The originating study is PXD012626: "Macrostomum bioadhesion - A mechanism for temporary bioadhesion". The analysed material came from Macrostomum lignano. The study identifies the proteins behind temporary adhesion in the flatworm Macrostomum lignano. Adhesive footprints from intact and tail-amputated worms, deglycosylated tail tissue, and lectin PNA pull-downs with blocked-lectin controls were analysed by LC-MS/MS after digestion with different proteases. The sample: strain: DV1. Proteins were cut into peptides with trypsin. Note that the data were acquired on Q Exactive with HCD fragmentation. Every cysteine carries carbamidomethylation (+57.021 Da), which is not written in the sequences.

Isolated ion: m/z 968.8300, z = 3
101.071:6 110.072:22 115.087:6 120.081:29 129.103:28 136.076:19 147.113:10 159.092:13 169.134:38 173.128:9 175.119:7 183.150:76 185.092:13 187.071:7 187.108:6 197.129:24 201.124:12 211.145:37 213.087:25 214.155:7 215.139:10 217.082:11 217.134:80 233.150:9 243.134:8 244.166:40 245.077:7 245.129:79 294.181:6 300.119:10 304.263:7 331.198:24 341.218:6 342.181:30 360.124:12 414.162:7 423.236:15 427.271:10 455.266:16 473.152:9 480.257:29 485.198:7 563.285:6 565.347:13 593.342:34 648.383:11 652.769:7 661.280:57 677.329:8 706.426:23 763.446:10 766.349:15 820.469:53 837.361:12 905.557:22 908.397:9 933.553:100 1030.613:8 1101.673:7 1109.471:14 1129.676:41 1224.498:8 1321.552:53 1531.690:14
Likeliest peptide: SVVHGILGGIPVPFPLPDSNACNTMSPK (prob. 0.99)
Theoretical neutral mass: 2903.4674 Da | Error: +0.3 ppm | Backbone bonds with an ion: 21 of 27 | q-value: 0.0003 | Neutral mass: 2903.468 Da | Order taken from the database: S1-V2, V3-H4, P13-F14, P15-L16, S19-N20, T24-M25
Matched peaks: {"147.11": "y1", "244.17": "y2", "331.20": "y3", "563.29": "y5", "677.33": "y6", "837.36": "y7", "908.40": "y8", "1109.47": "y10", "1224.50": "y11", "1321.55": "y12", "661.28": "y12++", "1531.69": "y14", "766.35": "y14++", "187.11": "b2", "423.24": "b4", "480.26": "b5", "593.34": "b6", "706.43": "b7", "763.45": "b8", "820.47": "b9", "933.55": "b10", "1030.61": "b11", "1129.68": "b12", "129.10": "y1-H2O", "652.77": "y12-NH3++", "565.35": "a6", "905.56": "a10", "1101.67": "a12", "169.13": "internal PV-CO", "183.15": "internal IP-CO", "185.09": "internal SP", "197.13": "internal PV", "211.15": "internal IP", "213.09": "internal PD", "217.13": "internal PF-CO", "245.13": "internal PF", "294.18": "internal PVP", "300.12": "internal PDS", "341.22": "internal GILG", "342.18": "internal PFP", "414.16": "internal PDSN", "455.27": "internal PFPL", "485.20": "internal PDSNA", "110.07": "immonium H", "120.08": "immonium F"}